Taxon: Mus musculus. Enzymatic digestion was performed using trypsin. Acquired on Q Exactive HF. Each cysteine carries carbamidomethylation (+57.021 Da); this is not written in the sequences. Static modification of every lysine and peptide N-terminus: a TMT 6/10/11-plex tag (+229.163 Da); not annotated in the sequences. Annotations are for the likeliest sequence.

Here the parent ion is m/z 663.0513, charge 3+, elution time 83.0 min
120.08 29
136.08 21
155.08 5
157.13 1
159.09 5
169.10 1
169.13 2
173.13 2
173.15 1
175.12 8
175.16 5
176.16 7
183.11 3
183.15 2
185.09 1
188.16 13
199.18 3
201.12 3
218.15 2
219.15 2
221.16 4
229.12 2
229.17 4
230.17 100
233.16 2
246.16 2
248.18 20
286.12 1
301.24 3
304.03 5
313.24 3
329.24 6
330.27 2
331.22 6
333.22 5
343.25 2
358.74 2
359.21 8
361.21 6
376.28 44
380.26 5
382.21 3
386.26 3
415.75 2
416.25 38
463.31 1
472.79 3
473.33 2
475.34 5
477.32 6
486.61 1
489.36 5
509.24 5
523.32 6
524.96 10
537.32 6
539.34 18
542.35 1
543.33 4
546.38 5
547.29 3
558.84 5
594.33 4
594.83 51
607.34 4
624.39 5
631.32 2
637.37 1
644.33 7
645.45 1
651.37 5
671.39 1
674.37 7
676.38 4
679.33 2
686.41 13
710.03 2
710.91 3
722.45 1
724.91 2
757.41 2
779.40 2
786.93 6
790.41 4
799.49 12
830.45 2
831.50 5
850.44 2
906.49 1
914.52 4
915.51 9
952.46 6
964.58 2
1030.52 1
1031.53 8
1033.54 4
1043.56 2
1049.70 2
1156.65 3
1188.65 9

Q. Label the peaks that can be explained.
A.
mz,ion
376.28,y1
539.34,y2
686.41,y3
799.49,y4
914.52,y5
1043.56,y6
1156.65,y7
359.21,b1
358.74,b2^2
831.50,b3
416.25,b3^2
472.79,b4^2
537.32,b5^2
1188.65,b6
594.83,b6^2
651.37,b7^2
724.91,b8^2
331.22,a1
201.12,int. DL-CO
229.12,int. DL
120.08,imm F
136.08,imm Y
230.17,tag ion

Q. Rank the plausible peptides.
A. EKDLEDLFYK (prob. 0.99)